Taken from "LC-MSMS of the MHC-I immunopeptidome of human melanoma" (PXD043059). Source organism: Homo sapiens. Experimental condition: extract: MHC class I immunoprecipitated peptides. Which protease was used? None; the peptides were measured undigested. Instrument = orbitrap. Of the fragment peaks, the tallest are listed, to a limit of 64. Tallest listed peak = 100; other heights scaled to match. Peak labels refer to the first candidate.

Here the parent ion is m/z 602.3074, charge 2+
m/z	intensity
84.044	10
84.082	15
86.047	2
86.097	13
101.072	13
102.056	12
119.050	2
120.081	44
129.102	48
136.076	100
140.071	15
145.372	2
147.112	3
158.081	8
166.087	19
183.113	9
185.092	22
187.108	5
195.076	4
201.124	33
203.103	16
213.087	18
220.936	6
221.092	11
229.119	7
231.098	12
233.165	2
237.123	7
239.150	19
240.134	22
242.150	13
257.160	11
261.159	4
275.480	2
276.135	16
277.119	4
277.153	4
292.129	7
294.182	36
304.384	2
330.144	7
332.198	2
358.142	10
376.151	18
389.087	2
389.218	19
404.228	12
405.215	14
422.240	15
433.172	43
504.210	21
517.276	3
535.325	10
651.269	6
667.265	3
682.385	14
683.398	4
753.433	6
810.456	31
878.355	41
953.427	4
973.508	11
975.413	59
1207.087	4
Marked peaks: 136.076 is imm Y, 120.081 is imm F, 433.172 is b4-H2O, 294.182 is y2, 810.456 is y7, 504.210 is b5-H2O, 166.087 is y1, 389.218 is int(FLQ), 376.151 is b3-H2O, 213.087 is b2-H2O, 276.135 is int(GAF), 203.103 is a2, 84.082 is imm K-NH3, 422.240 is y3, 405.215 is y3-NH3, 682.385 is y5, 101.072 is imm Q, 86.097 is imm L/I, 242.150 is int(LQ), 404.228 is y3-H2O, 102.056 is a1, 231.098 is b2, 221.092 is int(YG), 973.508 is y8, 257.160 is int(QK), 535.325 is y4, 84.044 is imm E-H2O, 292.129 is int(YGA), 651.269 is b6-H2O, 753.433 is y6, 261.159 is int(FL), 277.153 is y2-NH3, 233.165 is int(FL-CO), 332.198 is int(AFL)
Ranked matches: {"ETYGAFLQKF": "secure, 99%"}
Mods: none
Molecular formula: C58H82N12O16
Precursor mass error: +2.6 ppm
Protein: Exocyst complex component 7 (EXOC7, Q9UPT5)
Neutral mass: 1202.600 Da